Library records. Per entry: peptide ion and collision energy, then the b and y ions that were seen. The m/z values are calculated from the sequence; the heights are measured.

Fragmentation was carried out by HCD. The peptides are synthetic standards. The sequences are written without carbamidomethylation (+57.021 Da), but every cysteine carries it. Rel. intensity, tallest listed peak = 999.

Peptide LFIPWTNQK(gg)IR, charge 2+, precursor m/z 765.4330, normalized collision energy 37
(175.12 : 90) (y1)
(261.16 : 400) (b2)
(288.20 : 30) (y2)
(530.34 : 30) (y3)
(578.81 : 130) (y8(2+))
(658.40 : 50) (y4)
(772.44 : 190) (y5)
(873.49 : 460) (y6)
(1059.57 : 260) (y7)
(1156.62 : 999) (y8)
(1269.71 : 50) (y9)

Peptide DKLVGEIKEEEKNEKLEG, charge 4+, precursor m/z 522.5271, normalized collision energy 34
(205.08 : 150) (y2)
(244.13 : 630) (b2)
(318.17 : 137) (y3)
(357.21 : 479) (b3)
(409.22 : 150) (y7(2+))
(444.89 : 123) (y11(3+))
(446.26 : 219) (y4)
(456.28 : 260) (b4)
(473.75 : 233) (y8(2+))
(482.59 : 233) (y12(3+))
(506.79 : 55) (b9(2+))
(513.30 : 123) (b5)
(544.61 : 274) (y14(3+))
(575.30 : 233) (y5)
(577.63 : 383) (y15(3+))
(590.65 : 110) (b15(3+))
(602.79 : 342) (y10(2+))
(615.33 : 438) (y16(3+))
(628.34 : 96) (b16(3+))
(635.83 : 96) (b11(2+))
(642.35 : 370) (b6)
(666.84 : 438) (y11(2+))
(671.36 : 82) (b17(3+))
(689.35 : 465) (y6)
(699.88 : 123) (b12(2+))
(723.38 : 205) (y12(2+))
(755.43 : 246) (b7)
(756.90 : 82) (b13(2+))
(816.41 : 999) (y14(2+))
(821.42 : 110) (b14(2+))
(865.94 : 219) (y15(2+))
(946.48 : 82) (y8)

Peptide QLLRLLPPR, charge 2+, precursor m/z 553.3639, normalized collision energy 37
(175.12 : 833) (y1)
(242.15 : 250) (b2)
(272.17 : 166) (y2)
(369.22 : 999) (y3)
(432.79 : 166) (y7(2+))
(482.31 : 333) (y4)
(511.34 : 250) (b4)
(595.39 : 500) (y5)
(624.42 : 333) (b5)
(737.50 : 916) (b6)
(931.61 : 166) (b8)

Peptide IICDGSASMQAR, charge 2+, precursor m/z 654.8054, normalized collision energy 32
(175.12 : 190) (y1)
(227.18 : 250) (b2)
(246.16 : 60) (y2)
(374.21 : 70) (y3)
(387.21 : 90) (b3)
(502.23 : 20) (b4)
(505.26 : 90) (y4)
(541.72 : 150) (y10(2+))
(592.29 : 280) (y5)
(598.26 : 30) (y11(2+))
(663.32 : 270) (y6)
(750.36 : 150) (y7)
(807.38 : 609) (y8)
(922.40 : 500) (y9)
(1082.44 : 999) (y10)
(1195.52 : 50) (y11)

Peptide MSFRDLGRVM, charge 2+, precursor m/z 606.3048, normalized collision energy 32
(150.06 : 150) (y1)
(219.08 : 90) (b2)
(249.13 : 60) (y2)
(462.25 : 110) (y4)
(482.25 : 629) (b8(2+))
(522.25 : 80) (b4)
(531.78 : 120) (b9(2+))
(540.78 : 999) (y9(2+))
(575.33 : 400) (y5)
(637.28 : 360) (b5)
(690.36 : 220) (y6)
(750.36 : 60) (b6)